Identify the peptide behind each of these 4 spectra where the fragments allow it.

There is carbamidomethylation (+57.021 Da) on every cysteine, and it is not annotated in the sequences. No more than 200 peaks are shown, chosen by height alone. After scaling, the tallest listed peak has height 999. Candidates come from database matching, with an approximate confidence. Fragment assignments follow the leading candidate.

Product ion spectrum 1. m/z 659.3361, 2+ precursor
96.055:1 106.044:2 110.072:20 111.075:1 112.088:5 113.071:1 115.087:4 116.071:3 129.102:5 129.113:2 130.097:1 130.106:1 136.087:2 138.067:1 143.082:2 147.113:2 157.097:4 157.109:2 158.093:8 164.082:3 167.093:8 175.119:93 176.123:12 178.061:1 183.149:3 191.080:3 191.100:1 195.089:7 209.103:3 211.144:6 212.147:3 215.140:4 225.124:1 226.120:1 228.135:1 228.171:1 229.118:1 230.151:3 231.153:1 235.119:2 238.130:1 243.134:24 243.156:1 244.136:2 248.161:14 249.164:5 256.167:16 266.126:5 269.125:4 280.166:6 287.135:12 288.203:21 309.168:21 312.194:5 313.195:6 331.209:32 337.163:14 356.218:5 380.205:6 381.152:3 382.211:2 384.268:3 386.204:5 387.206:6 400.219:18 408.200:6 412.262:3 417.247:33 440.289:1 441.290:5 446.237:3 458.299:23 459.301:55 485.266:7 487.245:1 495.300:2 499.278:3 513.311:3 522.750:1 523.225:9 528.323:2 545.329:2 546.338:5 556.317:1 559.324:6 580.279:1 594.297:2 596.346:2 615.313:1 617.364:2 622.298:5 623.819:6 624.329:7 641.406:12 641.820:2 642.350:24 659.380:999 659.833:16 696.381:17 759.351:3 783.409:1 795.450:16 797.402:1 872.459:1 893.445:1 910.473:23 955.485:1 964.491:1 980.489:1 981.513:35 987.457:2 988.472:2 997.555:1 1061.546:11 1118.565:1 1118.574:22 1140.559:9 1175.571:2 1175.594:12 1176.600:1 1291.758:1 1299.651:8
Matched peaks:
- y(1) +R, 175.119
- y(3) +GV, 331.209
- y(4) +D, 446.237
- y(5) +L, 559.324
- y(6) +H, 696.381
- y(7) +V, 795.450
- y(8) +D, 910.473
- y(9) +A, 981.513
- y(10) +H, 1118.574
- y(11) +G, 1175.594
- y(12)(2+) +A, 623.819
- b(2) +AA, 143.082
- b(4) +GH, 337.163
- b(5) +A, 408.200
- b(6) +D, 523.225
- b(7) +V, 622.298
- b(8) +H, 759.351
- b(11)(2+) +LDG, 522.750
- y(1)-H2O, 157.109
- y(1)-NH3, 158.093
- y(8)-NH3, 893.445
- y(9)-NH3, 964.491
- a(2), 115.087
- a(4), 309.168
- a(5), 380.205
- a(7), 594.297
- internal GV-CO, 129.102
- internal GV, 157.097
- internal GH-CO, 167.093
- internal GH, 195.089
- internal HA, 209.103
- internal LD, 229.118
- internal AGH, 266.126
- internal GHAD, 381.152
- immonium H, 110.072
- immonium R-NH3, 112.088
- immonium R, 129.113
- immonium H 13C, 111.075
- internal GV-CO 13C, 130.106
- y(1) 13C, 176.123
- y(11) 13C, 1176.600
Ranked matches:
#1 AAGHADVHLDGVR (prob. 0.99)
Precursor mass error: -0.7 ppm
Explained intensity: 23%
Order not fixed by the main ion series: none

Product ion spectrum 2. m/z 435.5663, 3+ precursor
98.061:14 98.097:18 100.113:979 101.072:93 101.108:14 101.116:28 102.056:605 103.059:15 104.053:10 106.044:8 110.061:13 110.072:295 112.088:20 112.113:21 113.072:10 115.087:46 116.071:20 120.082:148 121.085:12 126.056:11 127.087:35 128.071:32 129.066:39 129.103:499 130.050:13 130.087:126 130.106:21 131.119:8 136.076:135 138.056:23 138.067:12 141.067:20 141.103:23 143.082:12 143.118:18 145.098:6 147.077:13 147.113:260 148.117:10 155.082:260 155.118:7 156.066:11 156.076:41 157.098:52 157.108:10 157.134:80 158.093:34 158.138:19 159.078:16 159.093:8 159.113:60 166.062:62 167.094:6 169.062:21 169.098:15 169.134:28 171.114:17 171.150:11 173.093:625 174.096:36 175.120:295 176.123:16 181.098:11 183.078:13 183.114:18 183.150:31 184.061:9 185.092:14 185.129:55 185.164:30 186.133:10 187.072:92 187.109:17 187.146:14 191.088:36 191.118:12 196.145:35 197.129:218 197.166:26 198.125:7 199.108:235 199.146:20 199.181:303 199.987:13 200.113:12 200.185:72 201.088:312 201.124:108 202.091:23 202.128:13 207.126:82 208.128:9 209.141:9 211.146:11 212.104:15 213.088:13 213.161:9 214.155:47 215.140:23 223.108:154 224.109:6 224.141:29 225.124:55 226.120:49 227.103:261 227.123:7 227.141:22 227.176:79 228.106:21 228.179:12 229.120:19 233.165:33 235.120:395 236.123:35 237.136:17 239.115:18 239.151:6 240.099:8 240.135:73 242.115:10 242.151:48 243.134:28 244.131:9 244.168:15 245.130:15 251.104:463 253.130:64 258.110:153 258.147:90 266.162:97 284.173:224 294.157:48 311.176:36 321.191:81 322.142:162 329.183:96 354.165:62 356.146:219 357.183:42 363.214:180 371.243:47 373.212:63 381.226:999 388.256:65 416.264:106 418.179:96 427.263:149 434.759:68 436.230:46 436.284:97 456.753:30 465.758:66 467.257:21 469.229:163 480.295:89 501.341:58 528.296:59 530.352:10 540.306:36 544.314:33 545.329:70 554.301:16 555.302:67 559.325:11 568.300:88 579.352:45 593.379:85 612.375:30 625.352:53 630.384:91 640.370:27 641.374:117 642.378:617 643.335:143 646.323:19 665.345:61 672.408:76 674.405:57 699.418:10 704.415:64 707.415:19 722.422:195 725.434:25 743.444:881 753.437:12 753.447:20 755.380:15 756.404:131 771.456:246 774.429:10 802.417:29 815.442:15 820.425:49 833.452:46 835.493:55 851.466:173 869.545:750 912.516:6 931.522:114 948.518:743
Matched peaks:
- y(1) +K, 147.113
- y(2) +H, 284.173
- y(3) +P, 381.226
- y(3)(2+), 191.118
- y(4) +V, 480.295
- y(5) +L, 593.379
- y(6) +E, 722.422
- y(7) +E, 851.466
- y(8) +P, 948.518
- b(2) +AE, 201.088
- b(3) +G, 258.110
- y(1)-H2O, 129.103
- y(1)-NH3, 130.087
- y(2)-H2O, 266.162
- y(3)-H2O, 363.214
- y(6)-H2O, 704.415
- y(7)-H2O, 833.452
- y(8)-H2O(2+), 465.758
- b(2)-H2O, 183.078
- b(3)-H2O, 240.099
- a(2), 173.093
- internal PEE, 356.146
- internal PEEL, 469.229
- internal PEELV, 568.300
- immonium K, 101.108
- immonium E, 102.056
- immonium H, 110.072
- immonium E 13C, 103.059
- y(1)-H2O 13C, 130.106
- y(1) 13C, 148.117
- a(2) 13C, 174.096
- b(2) 13C, 202.091
Ranked matches:
#1 AEGVPEELVPHK (prob. 0.99)
Precursor mass error: -0.1 ppm
Explained intensity: 35%
Order not fixed by the main ion series: A1-E2

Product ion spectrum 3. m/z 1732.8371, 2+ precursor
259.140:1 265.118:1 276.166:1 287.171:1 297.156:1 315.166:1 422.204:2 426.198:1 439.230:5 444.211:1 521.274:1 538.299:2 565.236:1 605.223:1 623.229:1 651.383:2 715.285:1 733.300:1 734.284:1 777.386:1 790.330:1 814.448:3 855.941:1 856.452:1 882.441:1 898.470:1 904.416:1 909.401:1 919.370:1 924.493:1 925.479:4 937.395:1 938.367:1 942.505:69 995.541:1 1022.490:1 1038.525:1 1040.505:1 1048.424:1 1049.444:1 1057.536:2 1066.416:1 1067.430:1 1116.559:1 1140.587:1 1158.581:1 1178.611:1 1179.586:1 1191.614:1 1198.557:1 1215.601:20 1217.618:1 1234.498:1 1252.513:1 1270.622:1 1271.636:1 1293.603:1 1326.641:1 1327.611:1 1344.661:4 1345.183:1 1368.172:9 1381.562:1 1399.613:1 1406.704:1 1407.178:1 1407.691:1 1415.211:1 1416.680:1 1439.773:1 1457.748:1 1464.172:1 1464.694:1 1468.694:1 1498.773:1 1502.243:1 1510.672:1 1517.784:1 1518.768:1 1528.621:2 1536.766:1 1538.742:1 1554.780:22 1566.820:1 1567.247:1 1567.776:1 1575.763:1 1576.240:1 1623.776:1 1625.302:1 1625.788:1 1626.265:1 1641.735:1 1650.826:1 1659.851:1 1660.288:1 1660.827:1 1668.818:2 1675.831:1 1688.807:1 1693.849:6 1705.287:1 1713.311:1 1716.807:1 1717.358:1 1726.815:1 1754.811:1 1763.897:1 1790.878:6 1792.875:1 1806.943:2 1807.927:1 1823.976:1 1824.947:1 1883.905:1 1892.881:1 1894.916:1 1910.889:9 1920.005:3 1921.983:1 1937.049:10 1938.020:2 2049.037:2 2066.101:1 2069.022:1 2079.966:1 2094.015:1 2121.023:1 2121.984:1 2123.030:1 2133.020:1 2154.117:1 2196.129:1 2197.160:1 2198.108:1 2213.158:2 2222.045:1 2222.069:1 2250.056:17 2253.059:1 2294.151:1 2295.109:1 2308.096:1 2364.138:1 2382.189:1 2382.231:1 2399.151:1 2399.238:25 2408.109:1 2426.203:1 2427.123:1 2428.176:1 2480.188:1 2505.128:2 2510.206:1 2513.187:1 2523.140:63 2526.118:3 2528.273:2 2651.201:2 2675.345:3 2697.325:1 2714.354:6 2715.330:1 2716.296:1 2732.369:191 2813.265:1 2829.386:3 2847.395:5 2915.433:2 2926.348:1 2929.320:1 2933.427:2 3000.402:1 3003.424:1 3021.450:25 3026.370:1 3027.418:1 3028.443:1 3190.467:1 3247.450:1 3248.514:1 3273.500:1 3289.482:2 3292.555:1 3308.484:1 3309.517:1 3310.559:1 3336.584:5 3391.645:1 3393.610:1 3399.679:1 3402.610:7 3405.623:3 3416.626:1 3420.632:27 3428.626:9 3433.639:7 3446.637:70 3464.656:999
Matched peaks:
- y(2) +TR, 276.166
- y(3) +Y, 439.230
- y(4) +V, 538.299
- y(5) +L, 651.383
- y(6) +Y, 814.448
- y(7) +Q, 942.505
- y(8) +D, 1057.536
- y(9) +T, 1158.581
- y(10) +G, 1215.601
- y(13) +PLE, 1554.780
- y(15) +LR, 1823.976
- y(16) +L, 1937.049
- y(17) +E, 2066.101
- y(18) +F, 2213.158
- y(19) +W, 2399.238
- y(20) +E, 2528.273
- y(21) +F, 2675.345
- y(22) +G, 2732.369
- y(23) +D, 2847.395
- y(25) +SS, 3021.450
- y(26)(2+) +E, 1575.763
- y(27)(2+) +V, 1625.302
- y(28) +S, 3336.584
- y(28)(2+), 1668.818
- y(29) +G, 3393.610
- b(4), 315.166
- b(5) +E, 444.211
- b(8) +SSD, 733.300
- b(10) +GF, 937.395
- b(12) +EW, 1252.513
- b(14) +FE, 1528.621
- b(17) +LLR, 1910.889
- b(19) +PL, 2121.023
- b(20) +E, 2250.056
- y(2)-NH3, 259.140
- y(3)-NH3, 422.204
- y(4)-NH3, 521.274
- y(7)-H2O, 924.493
- y(7)-NH3, 925.479
- y(8)-NH3, 1040.505
- y(11)-H2O, 1326.641
- y(11)-NH3, 1327.611
- y(13)-H2O, 1536.766
- y(14)-NH3, 1693.849
- y(15)-NH3, 1806.943
- y(18)-NH3, 2196.129
- y(19)-NH3, 2382.231
- y(19)-NH3(2+), 1191.614
- y(22)-H2O, 2714.354
- y(23)-H2O, 2829.386
- y(26)-NH3(2+), 1567.247
- y(28)-NH3(2+), 1660.288
- y(29)-NH3(2+), 1688.807
- b(4)-H2O, 297.156
- b(5)-H2O, 426.198
- b(8)-H2O, 715.285
- b(10)-H2O, 919.370
- b(11)-H2O, 1048.424
- b(12)-H2O, 1234.498
- b(13)-H2O, 1381.562
- b(17)-H2O, 1892.881
- b(29)-NH3, 3273.500
- a(4), 287.171
- a(20), 2222.069
- precursor, 3464.656
Ranked matches:
#1 AGSVESSDGFEWFELLRPLEGTDQYLVYTR (prob. 0.60)

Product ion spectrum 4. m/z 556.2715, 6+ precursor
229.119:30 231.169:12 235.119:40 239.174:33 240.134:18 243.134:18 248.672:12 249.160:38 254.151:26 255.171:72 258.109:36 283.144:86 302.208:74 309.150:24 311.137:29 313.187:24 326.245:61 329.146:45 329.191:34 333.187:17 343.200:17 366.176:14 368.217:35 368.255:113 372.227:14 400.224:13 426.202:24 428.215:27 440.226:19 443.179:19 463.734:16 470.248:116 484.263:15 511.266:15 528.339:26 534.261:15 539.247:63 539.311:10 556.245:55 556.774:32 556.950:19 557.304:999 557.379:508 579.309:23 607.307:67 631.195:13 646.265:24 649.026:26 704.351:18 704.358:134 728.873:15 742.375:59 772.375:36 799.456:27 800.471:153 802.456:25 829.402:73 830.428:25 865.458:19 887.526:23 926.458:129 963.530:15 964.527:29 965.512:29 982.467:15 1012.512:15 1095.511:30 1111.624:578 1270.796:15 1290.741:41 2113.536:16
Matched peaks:
- y(3) +SAR, 333.187
- y(4) +H, 470.248
- y(5) +H, 607.307
- y(6) +P, 704.358
- y(17)(2+), 982.467
- b(3) +GAE, 258.109
- b(4) +A, 329.146
- b(5) +V, 428.215
- b(4)-H2O, 311.137
Ranked matches:
#1 GAEAVFDALTSHLGPEDEVHIDIPDPHHSAR (prob. 0.90)
Precursor mass error: -0.1 ppm
Explained intensity: 11%
Order not fixed by the main ion series: G1-E3, F6-G14, P15-D25, S29-R31

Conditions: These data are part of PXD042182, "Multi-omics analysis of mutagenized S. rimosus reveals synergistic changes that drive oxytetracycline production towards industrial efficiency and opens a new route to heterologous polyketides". The material is from Streptomyces rimosus subsp. rimosus. Proteins were proteolysed with trypsin. The mass spectrometer used for acquisition was Q Exactive HF. Note that fragments of known charge are reported as if singly charged.